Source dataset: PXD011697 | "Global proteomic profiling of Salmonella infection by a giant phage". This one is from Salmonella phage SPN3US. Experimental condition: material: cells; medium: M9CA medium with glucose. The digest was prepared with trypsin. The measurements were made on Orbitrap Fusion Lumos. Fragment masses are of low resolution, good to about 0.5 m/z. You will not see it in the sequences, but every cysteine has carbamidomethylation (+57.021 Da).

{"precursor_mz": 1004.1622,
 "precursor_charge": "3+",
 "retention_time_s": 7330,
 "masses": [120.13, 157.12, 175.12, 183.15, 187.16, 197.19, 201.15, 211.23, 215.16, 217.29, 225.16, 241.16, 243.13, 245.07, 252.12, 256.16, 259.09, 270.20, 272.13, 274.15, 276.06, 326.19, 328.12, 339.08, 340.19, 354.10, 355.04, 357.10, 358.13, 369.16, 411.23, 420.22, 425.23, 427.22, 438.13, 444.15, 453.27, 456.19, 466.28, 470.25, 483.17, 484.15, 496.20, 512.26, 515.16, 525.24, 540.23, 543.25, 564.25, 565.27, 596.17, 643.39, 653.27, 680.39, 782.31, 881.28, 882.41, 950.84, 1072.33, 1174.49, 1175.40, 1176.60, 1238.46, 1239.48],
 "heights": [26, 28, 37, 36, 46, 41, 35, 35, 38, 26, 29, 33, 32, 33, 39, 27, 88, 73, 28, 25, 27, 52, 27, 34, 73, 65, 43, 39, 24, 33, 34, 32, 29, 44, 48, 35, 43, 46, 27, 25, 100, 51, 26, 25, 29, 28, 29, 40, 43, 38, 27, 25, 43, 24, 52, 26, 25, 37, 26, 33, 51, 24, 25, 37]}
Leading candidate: [-17.0265]-QIEELGEFQFANAALQPFLVAM[+15.9949]PEYR
Probability correct: 0.90
Modifications: cyclisation to pyroglutamate on the N-terminus and oxidation on M22; Elemental formula: C139H204N32O41S; Precursor error: +2.2 ppm; Matched intensity: 25%; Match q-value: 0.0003; Species: Salmonella phage
Fragment assignments:
* 175.12 = y1
* 564.25 = y4
* 881.28 = y7
* 1238.46 = y10
* 225.16 = b2
* 354.10 = b3
* 483.17 = b4
* 596.17 = b5
* 653.27 = b6
* 157.12 = y1-H2O
* 197.19 = a2
* 326.19 = a3
* 782.31 = y6 or b7
* 120.13 = Imm-F